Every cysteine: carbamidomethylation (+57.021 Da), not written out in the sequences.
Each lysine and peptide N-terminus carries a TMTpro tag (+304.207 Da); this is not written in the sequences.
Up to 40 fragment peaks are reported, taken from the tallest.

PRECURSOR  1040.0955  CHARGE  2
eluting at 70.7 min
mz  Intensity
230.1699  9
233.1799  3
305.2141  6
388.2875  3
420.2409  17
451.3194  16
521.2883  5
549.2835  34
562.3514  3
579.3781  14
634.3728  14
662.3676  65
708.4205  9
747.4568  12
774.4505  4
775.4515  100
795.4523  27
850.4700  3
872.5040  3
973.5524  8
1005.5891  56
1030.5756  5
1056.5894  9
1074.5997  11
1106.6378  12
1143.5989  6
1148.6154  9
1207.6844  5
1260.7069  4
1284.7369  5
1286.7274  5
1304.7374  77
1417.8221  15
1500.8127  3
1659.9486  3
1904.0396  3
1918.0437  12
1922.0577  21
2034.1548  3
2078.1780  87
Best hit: DEILPTTPISEQK
Conf.: confident
Other candidates: n/a
Modified residues: only the fixed ones
Elemental formula: C80[13C]14H157N17[15N]4O30
Calculated mass: 2078.1756 Da
Share of listed intensity explained: 75%
Backbone bonds with an ion: 11 of 12
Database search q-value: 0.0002
Observed mass: 2078.176 Da
Order not fixed by the main ion series: P8-I9
Labelled peaks: 305.2141 cleaved tag | 420.2409 b1 | 451.3194 y1 | 521.2883 a2 | 549.2835 b2 | 562.3514 y2-NH3 | 579.3781 y2 | 634.3728 a3 | 662.3676 b3 | 708.4205 y3 | 747.4568 a4 | 775.4515 b4 | 795.4523 y4 | 872.5040 b5 | 973.5524 b6 | 1005.5891 y6 | 1056.5894 b7-H2O | 1074.5997 b7 | 1106.6378 y7 | 1207.6844 y8 | 1284.7369 b9 | 1286.7274 y9-H2O | 1304.7374 y9 | 1417.8221 y10 | 1500.8127 b11 | 1659.9486 y12

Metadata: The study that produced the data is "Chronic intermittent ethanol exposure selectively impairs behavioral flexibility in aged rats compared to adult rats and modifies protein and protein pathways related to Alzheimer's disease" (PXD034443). organism=Rattus norvegicus. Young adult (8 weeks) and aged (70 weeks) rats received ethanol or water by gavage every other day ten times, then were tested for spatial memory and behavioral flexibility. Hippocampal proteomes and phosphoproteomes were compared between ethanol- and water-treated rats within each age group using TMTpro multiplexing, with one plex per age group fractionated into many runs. Conditions of this sample: material: hippocampus; time: young adult (8 weeks old at start); tmt mix: ethanol gavage and water gavage rats; fraction: 21. Proteolytic enzyme: trypsin. The peptides were measured on Q Exactive HF.